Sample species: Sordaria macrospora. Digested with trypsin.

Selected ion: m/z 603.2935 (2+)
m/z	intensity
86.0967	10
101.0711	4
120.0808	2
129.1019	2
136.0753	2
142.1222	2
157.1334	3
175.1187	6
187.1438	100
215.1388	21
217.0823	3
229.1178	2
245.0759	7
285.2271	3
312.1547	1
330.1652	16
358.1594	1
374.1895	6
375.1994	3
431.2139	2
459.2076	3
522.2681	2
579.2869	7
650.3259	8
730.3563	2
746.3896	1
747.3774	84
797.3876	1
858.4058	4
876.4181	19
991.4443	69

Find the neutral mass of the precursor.
1204.572 Da, where the mass equals 2 times (m/z − 1.00728).

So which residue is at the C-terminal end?
R = arginine.

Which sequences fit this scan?
TIDEPAGFAER
Match confidence: confident, 99%

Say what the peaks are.
imm. L/I: 86.0967
imm. F: 120.0808
y1: 175.1187
a2: 187.1438
b2: 215.1388
int. DE-CO: 217.0823
int. ID: 229.1178
int. DE: 245.0759
b3-H2O: 312.1547
b3: 330.1652
int. IDE: 358.1594
y7++: 374.1895
y3: 375.1994
a4: 431.2139
b4: 459.2076
y4: 522.2681
y5: 579.2869
y6: 650.3259
y7-NH3: 730.3563
y7: 747.3774
y8-H2O: 858.4058
y8: 876.4181
y9: 991.4443